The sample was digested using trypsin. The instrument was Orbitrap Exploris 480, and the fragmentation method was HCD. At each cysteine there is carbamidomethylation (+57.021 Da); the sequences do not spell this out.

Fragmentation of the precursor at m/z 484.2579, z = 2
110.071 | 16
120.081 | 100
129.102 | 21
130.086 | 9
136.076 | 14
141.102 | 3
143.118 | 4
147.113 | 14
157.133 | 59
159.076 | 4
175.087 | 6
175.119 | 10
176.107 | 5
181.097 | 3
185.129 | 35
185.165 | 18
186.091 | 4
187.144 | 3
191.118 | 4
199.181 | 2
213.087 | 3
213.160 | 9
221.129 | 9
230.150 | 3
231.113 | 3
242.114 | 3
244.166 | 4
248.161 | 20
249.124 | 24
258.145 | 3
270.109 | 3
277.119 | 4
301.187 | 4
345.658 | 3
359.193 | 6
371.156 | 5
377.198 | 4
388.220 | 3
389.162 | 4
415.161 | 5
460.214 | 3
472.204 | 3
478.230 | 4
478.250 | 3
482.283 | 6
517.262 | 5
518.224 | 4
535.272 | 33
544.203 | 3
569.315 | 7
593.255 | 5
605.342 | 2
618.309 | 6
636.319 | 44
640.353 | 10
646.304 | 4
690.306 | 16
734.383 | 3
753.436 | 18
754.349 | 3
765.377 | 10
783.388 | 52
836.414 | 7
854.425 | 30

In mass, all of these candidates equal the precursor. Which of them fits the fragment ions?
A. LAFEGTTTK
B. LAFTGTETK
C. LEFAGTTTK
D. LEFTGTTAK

Choice B (LAFTGTETK). Series b and y, matched ions: 6 for A, 8 for B, 3 for C and 2 for D.

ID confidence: 0.99
Peak labels:
147.113 y1
248.161 y2
478.250 y4
535.272 y5
636.319 y6
783.388 y7
854.425 y8
185.129 b2
129.102 y1-H2O
130.086 y1-NH3
230.150 y2-H2O
359.193 y3-H2O
231.113 y4-NH3++
517.262 y5-H2O
618.309 y6-H2O
765.377 y7-H2O
836.414 y8-H2O
157.133 a2
159.076 int. TG
221.129 int. FT-CO
249.124 int. FT
120.081 imm F